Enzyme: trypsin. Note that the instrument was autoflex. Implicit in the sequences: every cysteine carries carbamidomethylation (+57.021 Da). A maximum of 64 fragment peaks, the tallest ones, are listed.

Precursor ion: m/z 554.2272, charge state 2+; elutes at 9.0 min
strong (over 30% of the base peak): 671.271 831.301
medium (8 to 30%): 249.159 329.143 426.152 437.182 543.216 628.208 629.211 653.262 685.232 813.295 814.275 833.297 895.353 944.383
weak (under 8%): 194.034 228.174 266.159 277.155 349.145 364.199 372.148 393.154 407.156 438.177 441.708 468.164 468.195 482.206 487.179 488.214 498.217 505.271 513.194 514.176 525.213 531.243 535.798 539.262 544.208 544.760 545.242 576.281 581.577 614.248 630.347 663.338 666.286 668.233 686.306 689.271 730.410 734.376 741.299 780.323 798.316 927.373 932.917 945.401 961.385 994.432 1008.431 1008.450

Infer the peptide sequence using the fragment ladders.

For the precursor at m/z 554.2272 in charge state 2+, the neutral mass is 1106.440 Da.

y series, reading in from the C-terminus, initial value water plus a proton (19.018):
y? 543.216: +524.198 = an unassigned stretch
y? 614.248: +71.032 = A
y? 671.271: +57.023 = G
y? 831.301: +160.030 = C(+57.02)
y? 944.383: +113.082 = L/I
Remaining mass between the last y ion and MH+: 163.06 = Y

The b-ion series, read from the N-terminus, with a start of 1.007 (one proton):
b2 277.155: +276.148 = a gap, perhaps L/I + Y
b3 437.182: +160.027 = C(+57.02)
b? 961.385: +524.203 = an unassigned stretch
Step from the final b ion to the whole peptide (MH+ - H2O): 128.05 = Q

Joining the ladders at b 961.385 and y 543.216: 396.15 = an unassigned stretch

The steps fix YLCGA[gap 396.15]Q, where a mass stands for residues that they leave open. Any L could be I.

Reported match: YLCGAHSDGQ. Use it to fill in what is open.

396.15: HSDG, 396.139 by calculation
Total: 1106.445 Da calculated, 1106.440 Da from the precursor.

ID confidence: 0.99
Assignments: 249.159 a2, 277.155 b2, 407.156 y8-H2O++, 426.152 internal CGAH, 437.182 b3, 525.213 y5-H2O, 543.216 y5, 614.248 y6, 653.262 y7-H2O, 671.271 y7, 813.295 y8-H2O, 814.275 y8-NH3, 831.301 y8, 927.373 y9-NH3, 944.383 y9, 961.385 b9